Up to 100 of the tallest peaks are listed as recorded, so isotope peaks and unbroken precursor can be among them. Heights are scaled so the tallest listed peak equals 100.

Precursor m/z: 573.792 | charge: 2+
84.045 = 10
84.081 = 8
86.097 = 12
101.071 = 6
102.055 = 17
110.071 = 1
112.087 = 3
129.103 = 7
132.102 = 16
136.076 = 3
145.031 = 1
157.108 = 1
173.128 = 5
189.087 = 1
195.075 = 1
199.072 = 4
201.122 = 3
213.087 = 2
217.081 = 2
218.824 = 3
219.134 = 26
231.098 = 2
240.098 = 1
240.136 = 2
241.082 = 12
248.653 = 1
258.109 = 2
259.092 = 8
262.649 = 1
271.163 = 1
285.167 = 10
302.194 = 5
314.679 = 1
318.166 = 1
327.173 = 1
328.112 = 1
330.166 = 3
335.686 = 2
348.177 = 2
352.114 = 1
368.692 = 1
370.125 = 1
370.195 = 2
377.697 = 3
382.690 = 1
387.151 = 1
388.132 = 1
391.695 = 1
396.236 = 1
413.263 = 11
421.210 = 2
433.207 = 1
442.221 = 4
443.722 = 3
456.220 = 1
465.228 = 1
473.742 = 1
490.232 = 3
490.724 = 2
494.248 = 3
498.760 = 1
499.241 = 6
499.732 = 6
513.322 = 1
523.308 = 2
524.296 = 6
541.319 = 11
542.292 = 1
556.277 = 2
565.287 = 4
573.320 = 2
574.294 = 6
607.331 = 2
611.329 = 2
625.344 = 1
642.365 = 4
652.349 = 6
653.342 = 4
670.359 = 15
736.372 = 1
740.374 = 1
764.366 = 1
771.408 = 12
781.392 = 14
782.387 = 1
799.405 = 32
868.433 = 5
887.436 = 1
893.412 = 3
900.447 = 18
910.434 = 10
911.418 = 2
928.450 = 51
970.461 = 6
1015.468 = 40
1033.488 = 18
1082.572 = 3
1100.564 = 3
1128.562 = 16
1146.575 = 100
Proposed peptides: {"RQKQEEESL": 0.99}
Chemical formula: C46H79N15O19 | Share of listed intensity explained: 78% | Bond coverage: 7 of 8 | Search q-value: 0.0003 | Source protein: Caldesmon (CALD1, Q05682) | Residues: 51-59 | Protein's organism: Homo sapiens | Observed mass: 1145.569 Da | Order not shown by the fragments: R1-Q2
Explained peaks:
132.102 y1
219.134 y2
348.177 y3
285.167 b2
413.263 b3
541.319 b4
271.163 b4++
670.359 b5
335.686 b5++
799.405 b6
928.450 b7
1015.468 b8
201.122 y2-H2O
330.166 y3-H2O
396.236 b3-NH3
523.308 b4-H2O
524.296 b4-NH3
262.649 b4-NH3++
652.349 b5-H2O
653.342 b5-NH3
327.173 b5-NH3++
781.392 b6-H2O
391.695 b6-NH3++
910.434 b7-H2O
911.418 b7-NH3
456.220 b7-NH3++
499.241 b8-H2O++
499.732 b8-NH3++
513.322 a4
642.365 a5
771.408 a6
900.447 a7
565.287 p-NH3++
1146.575 p
189.087 internal-ES-CO
199.072 internal-ES-H2O
217.081 internal-ES
231.098 internal-EE-CO
240.098 internal-QE-H2O
241.082 internal-EE-H2O
258.109 internal-QE
259.092 internal-EE
370.125 internal-EEE-H2O
387.151 internal-QEE
388.132 internal-EEE
84.045 imm. E-H2O
84.081 imm. K-NH3
86.097 imm. L/I
101.071 imm. Q
102.055 imm. E
112.087 imm. R-NH3

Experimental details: Sample species: Homo sapiens. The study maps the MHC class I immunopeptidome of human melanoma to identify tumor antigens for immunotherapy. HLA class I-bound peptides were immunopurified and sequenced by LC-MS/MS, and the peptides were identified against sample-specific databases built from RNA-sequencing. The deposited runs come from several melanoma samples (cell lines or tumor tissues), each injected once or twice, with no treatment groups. Recorded for this sample: extract: MHC class I immunoprecipitated peptides. The workflow contained no protease digestion step. Instrument for these spectra: orbitrap.